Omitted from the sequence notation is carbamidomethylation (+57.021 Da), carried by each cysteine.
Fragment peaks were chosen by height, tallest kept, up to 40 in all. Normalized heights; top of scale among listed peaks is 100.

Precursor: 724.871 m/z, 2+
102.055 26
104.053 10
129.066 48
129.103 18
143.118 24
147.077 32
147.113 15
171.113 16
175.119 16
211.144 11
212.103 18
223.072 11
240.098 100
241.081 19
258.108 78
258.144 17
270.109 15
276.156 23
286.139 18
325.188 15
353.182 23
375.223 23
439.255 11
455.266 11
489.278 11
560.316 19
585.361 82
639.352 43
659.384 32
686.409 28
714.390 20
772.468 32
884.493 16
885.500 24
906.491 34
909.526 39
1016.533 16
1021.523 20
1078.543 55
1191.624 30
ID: EQLGDGYTPLVEK
Probability: 90%
Modified residues: none
Elemental formula: C64H101N15O23
Monoisotopic mass: 1447.7195 Da
Source protein: Polyribonucleotide nucleotidyltransferase (pnp, Q1DAM1)
Measured neutral mass: 1447.727 Da
Order taken from the database: E1-Q2, G6-Y7, P9-L10
Explained peaks: 102.055 (a1), 129.103 (y1-H2O), 143.118 (int(LG-CO)), 147.113 (y1), 171.113 (int(LG)), 211.144 (int(PL)), 240.098 (b2-H2O), 241.081 (b2-NH3), 258.108 (b2), 258.144 (y2-H2O), 276.156 (y2), 286.139 (int(LGD)), 353.182 (b3-H2O), 375.223 (y3), 439.255 (int(PLVE)), 585.361 (y5), 686.409 (y6), 906.491 (y8), 1021.523 (y9), 1078.543 (y10), 1191.624 (y11)

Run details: This sample is of Myxococcus xanthus DK 1622 origin. Experimental condition: strain: DK1622 derivative. Proteolytic enzyme: trypsin. MS instrument: Q Exactive.